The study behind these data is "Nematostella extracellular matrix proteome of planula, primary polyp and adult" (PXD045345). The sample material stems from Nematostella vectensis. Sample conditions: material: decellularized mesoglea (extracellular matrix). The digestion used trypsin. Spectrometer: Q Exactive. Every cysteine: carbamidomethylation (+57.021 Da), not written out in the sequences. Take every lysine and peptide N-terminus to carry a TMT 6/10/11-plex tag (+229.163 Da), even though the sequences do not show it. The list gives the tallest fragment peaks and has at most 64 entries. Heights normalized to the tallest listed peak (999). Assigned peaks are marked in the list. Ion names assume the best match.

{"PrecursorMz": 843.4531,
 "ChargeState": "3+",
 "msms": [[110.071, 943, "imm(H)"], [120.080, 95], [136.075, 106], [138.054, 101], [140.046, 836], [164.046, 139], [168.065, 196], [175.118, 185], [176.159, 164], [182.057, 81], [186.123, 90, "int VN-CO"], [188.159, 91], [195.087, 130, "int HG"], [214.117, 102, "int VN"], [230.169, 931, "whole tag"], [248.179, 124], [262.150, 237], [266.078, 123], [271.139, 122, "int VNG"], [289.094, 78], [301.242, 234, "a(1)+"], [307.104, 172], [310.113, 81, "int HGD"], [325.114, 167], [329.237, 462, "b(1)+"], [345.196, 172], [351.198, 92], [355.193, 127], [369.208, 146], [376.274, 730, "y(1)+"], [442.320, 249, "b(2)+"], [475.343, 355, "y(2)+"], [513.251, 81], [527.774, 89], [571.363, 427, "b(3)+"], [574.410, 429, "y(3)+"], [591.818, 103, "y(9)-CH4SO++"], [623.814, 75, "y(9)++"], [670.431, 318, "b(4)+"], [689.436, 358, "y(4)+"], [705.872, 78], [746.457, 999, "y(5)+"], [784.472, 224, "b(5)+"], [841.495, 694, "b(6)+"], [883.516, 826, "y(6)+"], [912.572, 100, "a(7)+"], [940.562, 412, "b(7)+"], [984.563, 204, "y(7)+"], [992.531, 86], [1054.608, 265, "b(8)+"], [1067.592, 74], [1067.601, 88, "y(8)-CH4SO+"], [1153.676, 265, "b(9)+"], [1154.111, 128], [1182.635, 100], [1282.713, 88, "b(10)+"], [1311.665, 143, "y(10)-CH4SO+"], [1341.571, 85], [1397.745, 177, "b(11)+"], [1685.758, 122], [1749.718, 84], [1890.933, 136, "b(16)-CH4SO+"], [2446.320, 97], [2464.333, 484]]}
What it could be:
  VIEVNGVNVEDM[Oxidation]THGDVVK: 99%
Mods: oxidation on M12
Molecular formula: C103[13C]8H184N26[15N]2O36S
Monoisotopic mass: 2527.3358 Da
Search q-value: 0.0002
Protein match: PDZ domain-containing protein (NEMVEDRAFT_v1g29735, A7S1S4)
Location: 43-61
Residues the ladder does not order: none